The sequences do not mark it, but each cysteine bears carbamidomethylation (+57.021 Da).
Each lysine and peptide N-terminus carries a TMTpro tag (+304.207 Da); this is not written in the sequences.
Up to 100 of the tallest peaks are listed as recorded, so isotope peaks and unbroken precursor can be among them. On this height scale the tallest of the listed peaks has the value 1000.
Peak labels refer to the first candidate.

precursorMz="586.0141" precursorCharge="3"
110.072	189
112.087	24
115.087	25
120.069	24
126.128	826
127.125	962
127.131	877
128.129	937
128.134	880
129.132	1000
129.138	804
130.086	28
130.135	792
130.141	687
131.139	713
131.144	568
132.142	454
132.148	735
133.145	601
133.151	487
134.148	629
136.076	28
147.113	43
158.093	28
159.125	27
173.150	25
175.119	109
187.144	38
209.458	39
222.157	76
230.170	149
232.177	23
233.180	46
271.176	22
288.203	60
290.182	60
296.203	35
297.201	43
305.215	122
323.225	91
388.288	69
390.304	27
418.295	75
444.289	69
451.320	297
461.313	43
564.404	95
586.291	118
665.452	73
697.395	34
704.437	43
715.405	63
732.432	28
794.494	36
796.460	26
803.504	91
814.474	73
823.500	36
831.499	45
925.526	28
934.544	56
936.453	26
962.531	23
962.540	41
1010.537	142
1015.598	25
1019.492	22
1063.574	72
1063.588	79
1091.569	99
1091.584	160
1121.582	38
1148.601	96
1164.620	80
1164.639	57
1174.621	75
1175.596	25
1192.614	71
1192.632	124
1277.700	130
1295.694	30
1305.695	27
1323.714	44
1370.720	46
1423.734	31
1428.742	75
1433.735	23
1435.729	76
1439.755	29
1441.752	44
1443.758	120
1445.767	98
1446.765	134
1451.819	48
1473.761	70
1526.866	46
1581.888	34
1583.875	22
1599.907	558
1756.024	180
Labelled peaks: 451.32 (y1 +K) | 564.40 (y2 +I) | 665.45 (y3 +T) | 794.49 (y4 +E) | 461.31 (b1 +R) | 732.43 (b4 +PSS) | 831.50 (b5 +V) | 962.54 (b6 +M) | 1091.58 (b7 +E) | 1192.63 (b8 +T) | 1277.70 (y9-18) | 271.18 (b2-17(2+)) | 715.41 (b4-17) | 814.47 (b5-17) | 1174.62 (b8-18) | 1175.60 (b8-17) | 704.44 (a4) | 803.50 (a5) | 934.54 (a6) | 1063.59 (a7) | 1164.64 (a8) | 1756.02 (prec) | 112.09 (imm(R-17)) | 305.22 (intact tag) | 126.13 (tag reporter) | 127.13 (tag reporter) | 127.13 (tag reporter) | 128.13 (tag reporter) | 128.13 (tag reporter) | 129.13 (tag reporter) | 129.14 (tag reporter) | 130.14 (tag reporter) | 130.14 (tag reporter) | 131.14 (tag reporter) | 131.14 (tag reporter) | 132.14 (tag reporter) | 132.15 (tag reporter) | 133.15 (tag reporter) | 133.15 (tag reporter) | 134.15 (tag reporter)
What it could be:
* RPSSVMETIK: 0.99
Modifications: only the fixed ones; Mass error: -0.3 ppm; Matched intensity: 78%; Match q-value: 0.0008; Species: Python bivittatus

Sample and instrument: The biological source of the sample is Python bivittatus. Cleavage enzyme: trypsin. The instrument was Q Exactive HF-X. Charge deconvolution was applied to those fragments whose charge was readable.